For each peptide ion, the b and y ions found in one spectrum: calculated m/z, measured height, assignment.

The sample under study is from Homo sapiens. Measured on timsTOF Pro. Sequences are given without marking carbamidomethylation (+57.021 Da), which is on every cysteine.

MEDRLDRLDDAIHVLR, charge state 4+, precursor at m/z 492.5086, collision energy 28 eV
262.6688 62 y4^2
288.2030 36 y2
354.7294 44 y6^2
376.1173 28 b3
387.2714 69 y3
412.2429 60 y7^2
458.7189 51 b7^2
524.3303 31 y4
572.7744 46 b9^2
630.2879 59 b10^2
637.4144 5 y5
645.3025 10 b5
665.8065 100 b11^2
708.4515 14 y6
722.3484 40 b12^2
760.3294 24 b6

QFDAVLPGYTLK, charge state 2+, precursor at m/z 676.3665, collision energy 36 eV
260.1969 19 y2
276.1343 3 b2
361.2445 55 y3
391.1612 17 b3
462.1983 14 b4
524.3079 23 y4
561.2667 11 b5
581.3293 31 y5
674.3508 29 b6
678.3821 100 y6
791.4662 45 y7
890.5346 34 y8
961.5717 34 y9
1076.5986 33 y10
1223.6670 14 y11

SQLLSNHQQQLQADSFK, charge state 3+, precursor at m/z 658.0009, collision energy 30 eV
216.0979 59 b2
329.1819 54 b3
381.2133 57 y3
442.2660 46 b4
532.7722 93 y9^2
567.2773 38 y5
582.7914 48 b10^2
643.3409 23 b6
665.3309 100 y11^2
695.3359 49 y6
722.3524 42 y12^2
765.8684 46 y13^2
808.4199 16 y7
822.4105 52 y14^2
878.9525 67 y15^2
1192.5957 13 y10

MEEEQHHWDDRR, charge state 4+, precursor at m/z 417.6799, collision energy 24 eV
331.2201 46 y2
374.1803 58 y5^2
442.7097 100 y6^2
511.2392 26 y7^2
554.2192 37 b8^2
561.2739 51 y4
639.7898 63 y9^2
747.3533 42 y5